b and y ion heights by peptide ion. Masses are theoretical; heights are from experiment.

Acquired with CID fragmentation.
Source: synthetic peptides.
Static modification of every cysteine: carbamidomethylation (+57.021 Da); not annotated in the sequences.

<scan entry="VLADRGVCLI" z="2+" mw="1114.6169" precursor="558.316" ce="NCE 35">
<mz>213.160 245.186 284.197 356.211 399.224 405.217 436.226 452.239 492.768 504.285 508.781 612.346 711.415 717.408 832.435 871.445 903.472 984.530 1016.556</mz>
<height>12.0 22.0 3.0 1.0 6.0 47.0 27.0 10.0 100.0 3.0 11.0 3.0 69.0 4.0 8.0 43.0 52.0 19.0 1.0</height>
<annotation>"b2" "y2" "b3" "b7(2+)" "b4" "y3" "b8(2+)" "y8(2+)" "b9(2+)" "y4" "y9(2+)" "b6" "b7" "y6" "y7" "b8" "y8" "b9" "y9"</annotation>
</scan>

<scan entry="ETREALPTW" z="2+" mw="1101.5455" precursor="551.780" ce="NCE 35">
<mz>205.097 306.145 399.211 403.198 449.735 487.259 516.241 587.278 700.362 797.415 898.463 973.510</mz>
<height>14.4 5.2 3.1 94.8 7.2 1.0 10.3 8.2 100.0 2.1 25.8 2.1</height>
<annotation>"y1" "y2" "b7(2+)" "y3" "b8(2+)" "y8(2+)" "b4" "b5" "b6" "b7" "b8" "y8"</annotation>
</scan>

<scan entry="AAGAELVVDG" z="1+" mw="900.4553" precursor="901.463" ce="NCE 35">
<mz>400.183 502.287 513.267 612.335 631.330 711.404 759.388 826.430</mz>
<height>3.0 3.0 19.0 95.0 2.0 100.0 2.0 68.0</height>
<annotation>"b5" "y5" "b6" "b7" "y6" "b8" "y8" "b9"</annotation>
</scan>

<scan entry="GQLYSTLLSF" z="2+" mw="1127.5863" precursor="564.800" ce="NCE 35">
<mz>166.086 186.087 253.118 299.171 366.202 462.235 479.286 549.267 580.334 650.314 667.366 763.398 830.429 876.483 943.513 963.515</mz>
<height>22.0 7.3 65.9 24.4 36.6 85.4 51.2 90.3 68.3 36.6 100.0 61.0 22.0 70.8 7.3 41.5</height>
<annotation>"y1" "b2" "y2" "b3" "y3" "b4" "y4" "b5" "y5" "b6" "y6" "b7" "y7" "b8" "y8" "b9"</annotation>
</scan>

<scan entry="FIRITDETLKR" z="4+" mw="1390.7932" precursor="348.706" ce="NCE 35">
<mz>209.134 259.176 261.160 303.214 323.698 373.713 377.888 381.211 416.298 417.261 431.735 488.759</mz>
<height>1.0 4.0 2.0 2.0 7.0 1.0 60.0 5.0 100.0 2.0 8.0 2.0</height>
<annotation>"b3(2+)" "y4(2+)" "b2" "y2" "y5(2+)" "b6(2+)" "y9(3+)" "y6(2+)" "y3" "b3" "y7(2+)" "b8(2+)"</annotation>
</scan>

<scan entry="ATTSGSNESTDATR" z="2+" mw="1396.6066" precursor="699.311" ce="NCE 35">
<mz>276.167 347.204 361.172 418.193 462.231 505.225 519.228 562.744 563.278 613.268 619.268 650.310 663.792 748.311 779.353 835.343 893.396 936.391 980.428 1037.449 1051.417 1122.455 1124.481 1223.502 1225.529</mz>
<height>5.0 10.0 1.0 3.0 13.0 2.0 3.0 6.0 17.0 100.0 4.0 42.0 9.0 8.0 21.0 4.0 21.0 2.0 18.0 40.0 7.0 4.0 20.0 3.0 6.0</height>
<annotation>"y2" "y3" "b4" "b5" "y4" "b6" "y10(2+)" "y11(2+)" "y5" "y12(2+)" "b7" "y6" "y13(2+)" "b8" "y7" "b9" "y8" "b10" "y9" "y10" "b11" "b12" "y11" "b13" "y12"</annotation>
</scan>

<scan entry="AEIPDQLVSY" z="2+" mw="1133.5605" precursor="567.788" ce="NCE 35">
<mz>182.081 201.087 269.113 314.171 368.182 411.224 481.266 526.251 609.324 654.309 724.351 767.393 821.404 866.462 934.488 953.494</mz>
<height>15.0 14.0 68.0 32.0 10.0 4.0 32.0 3.0 4.0 38.0 4.0 14.0 97.0 100.0 3.0 23.0</height>
<annotation>"y1" "b2" "y2" "b3" "y3" "b4" "y4" "b5" "y5" "b6" "y6" "b7" "y7" "b8" "y8" "b9"</annotation>
</scan>

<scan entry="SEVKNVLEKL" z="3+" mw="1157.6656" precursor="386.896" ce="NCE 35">
<mz>132.102 217.082 251.665 260.197 301.200 316.150 329.182 358.221 422.269 471.803 502.324 514.293 536.324 558.288 657.357</mz>
<height>3.0 30.0 7.0 2.0 3.0 3.0 9.0 2.0 11.0 100.0 26.0 3.0 5.0 6.0 18.0</height>
<annotation>"y1" "b2" "y4(2+)" "y2" "y5(2+)" "b3" "b6(2+)" "y6(2+)" "y7(2+)" "y8(2+)" "y4" "b9(2+)" "y9(2+)" "b5" "b6"</annotation>
</scan>

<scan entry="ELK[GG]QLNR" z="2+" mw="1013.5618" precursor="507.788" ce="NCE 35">
<mz>175.119 243.134 265.656 289.162 363.711 386.725 402.246 420.732 443.267 485.272 530.305 613.330 726.414 772.442 840.457 885.526</mz>
<height>57.0 25.0 3.0 51.0 9.0 100.0 45.0 11.0 34.0 96.0 78.0 3.0 41.0 28.0 13.0 10.0</height>
<annotation>"y1" "b2" "y4(2+)" "y2" "b5(2+)" "y5(2+)" "y3" "b6(2+)" "y6(2+)" "b3" "y4" "b4" "b5" "y5" "b6" "y6"</annotation>
</scan>

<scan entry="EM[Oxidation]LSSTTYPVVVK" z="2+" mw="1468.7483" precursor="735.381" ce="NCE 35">
<mz>246.181 277.085 345.250 390.169 444.318 477.201 540.800 541.371 564.233 597.342 665.281 670.860 704.434 766.329 805.482 906.529 929.392 993.562 1080.594 1125.513 1193.678 1224.582 1323.650</mz>
<height>8.0 8.0 10.0 9.0 3.0 6.0 1.0 100.0 2.0 8.0 4.0 1.0 61.0 4.0 49.0 50.0 8.0 55.0 48.0 3.0 35.0 6.0 4.0</height>
<annotation>"y2" "b2" "y3" "b3" "y4" "b4" "y10(2+)" "y5" "b5" "y11(2+)" "b6" "y12(2+)" "y6" "b7" "y7" "y8" "b8" "y9" "y10" "b10" "y11" "b11" "b12"</annotation>
</scan>

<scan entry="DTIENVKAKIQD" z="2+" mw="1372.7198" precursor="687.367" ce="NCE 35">
<mz>217.082 262.103 330.166 375.187 400.711 436.230 458.267 459.209 500.277 503.282 522.788 573.251 574.320 579.330 620.848 629.854 672.320 702.414 800.415 801.483 871.452 915.526 999.547 1044.568 1112.631 1157.652</mz>
<height>4.7 16.3 7.0 14.0 2.3 7.0 14.0 18.6 9.3 37.2 37.2 18.6 62.8 55.8 100.0 93.0 44.2 62.8 7.0 25.6 27.9 41.9 41.9 32.6 53.5 4.7</height>
<annotation>"b2" "y2" "b3" "y3" "b7(2+)" "b8(2+)" "y8(2+)" "b4" "b9(2+)" "y4" "y9(2+)" "b5" "y5" "y10(2+)" "b11(2+)" "y11(2+)" "b6" "y6" "b7" "y7" "b8" "y8" "b9" "y9" "b10" "y10"</annotation>
</scan>

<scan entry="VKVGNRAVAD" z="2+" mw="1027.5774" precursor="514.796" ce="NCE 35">
<mz>205.082 228.171 327.239 363.224 384.261 401.214 412.759 448.277 465.262 498.303 531.289 645.331 654.405 702.353 725.442 801.421 824.510</mz>
<height>3.0 16.0 11.0 7.0 3.0 2.0 37.0 47.0 31.0 10.0 1.0 4.0 3.0 38.0 7.0 100.0 11.0</height>
<annotation>"y2" "b2" "b3" "b7(2+)" "b4" "y8(2+)" "b8(2+)" "b9(2+)" "y9(2+)" "b5" "y5" "y6" "b6" "y7" "b7" "y8" "b8"</annotation>
</scan>

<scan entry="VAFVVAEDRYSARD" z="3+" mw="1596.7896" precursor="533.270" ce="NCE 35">
<mz>171.113 318.181 384.193 417.250 441.707 448.215 494.267 506.228 516.318 541.747 587.355 591.281 611.278 640.815 714.349 716.398 732.883 749.868</mz>
<height>5.6 7.9 2.2 10.1 5.6 2.2 5.6 7.9 6.7 18.0 2.2 48.3 3.4 28.1 100.0 3.4 2.2 20.2</height>
<annotation>"b2" "b3" "y6(2+)" "b4" "y7(2+)" "y4" "b9(2+)" "y8(2+)" "b5" "y9(2+)" "b6" "y10(2+)" "y5" "y11(2+)" "y12(2+)" "b7" "b13(2+)" "y13(2+)"</annotation>
</scan>

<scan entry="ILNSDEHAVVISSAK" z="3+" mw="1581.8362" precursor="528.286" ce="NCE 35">
<mz>227.175 490.246 505.298 520.790 604.366 621.820 678.841 735.383</mz>
<height>7.0 2.0 1.0 3.0 2.0 3.0 100.0 16.0</height>
<annotation>"b2" "b9(2+)" "y5" "y10(2+)" "y6" "y12(2+)" "y13(2+)" "y14(2+)"</annotation>
</scan>